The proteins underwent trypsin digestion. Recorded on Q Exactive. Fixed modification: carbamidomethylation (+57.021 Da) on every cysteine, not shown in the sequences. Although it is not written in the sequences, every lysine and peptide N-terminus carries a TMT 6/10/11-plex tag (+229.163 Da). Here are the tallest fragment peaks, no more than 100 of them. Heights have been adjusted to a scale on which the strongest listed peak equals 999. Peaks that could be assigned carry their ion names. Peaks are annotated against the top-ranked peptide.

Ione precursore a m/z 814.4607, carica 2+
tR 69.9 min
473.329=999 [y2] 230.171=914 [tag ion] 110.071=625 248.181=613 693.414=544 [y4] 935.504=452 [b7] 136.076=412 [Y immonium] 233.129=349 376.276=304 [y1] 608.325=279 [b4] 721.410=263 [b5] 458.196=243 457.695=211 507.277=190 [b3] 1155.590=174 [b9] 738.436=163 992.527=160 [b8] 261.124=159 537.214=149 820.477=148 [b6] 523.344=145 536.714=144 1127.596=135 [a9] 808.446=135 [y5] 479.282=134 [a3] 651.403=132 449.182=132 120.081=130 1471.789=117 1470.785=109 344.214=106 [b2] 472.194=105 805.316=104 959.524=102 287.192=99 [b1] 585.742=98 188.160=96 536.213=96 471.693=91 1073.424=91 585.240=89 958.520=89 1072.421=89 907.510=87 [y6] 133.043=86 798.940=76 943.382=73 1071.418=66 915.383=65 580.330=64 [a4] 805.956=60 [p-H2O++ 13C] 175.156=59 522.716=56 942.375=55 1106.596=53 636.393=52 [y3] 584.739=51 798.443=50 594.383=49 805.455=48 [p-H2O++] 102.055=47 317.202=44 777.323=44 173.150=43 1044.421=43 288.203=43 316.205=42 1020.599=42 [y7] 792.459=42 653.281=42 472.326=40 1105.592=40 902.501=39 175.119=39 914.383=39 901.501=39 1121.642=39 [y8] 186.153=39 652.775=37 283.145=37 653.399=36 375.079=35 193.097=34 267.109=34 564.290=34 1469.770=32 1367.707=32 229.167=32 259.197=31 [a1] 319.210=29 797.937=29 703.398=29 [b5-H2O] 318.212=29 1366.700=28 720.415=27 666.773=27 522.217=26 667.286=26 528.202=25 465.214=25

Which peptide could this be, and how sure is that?
GGYTLVDGYPK, 0.99

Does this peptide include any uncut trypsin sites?
No missed sites.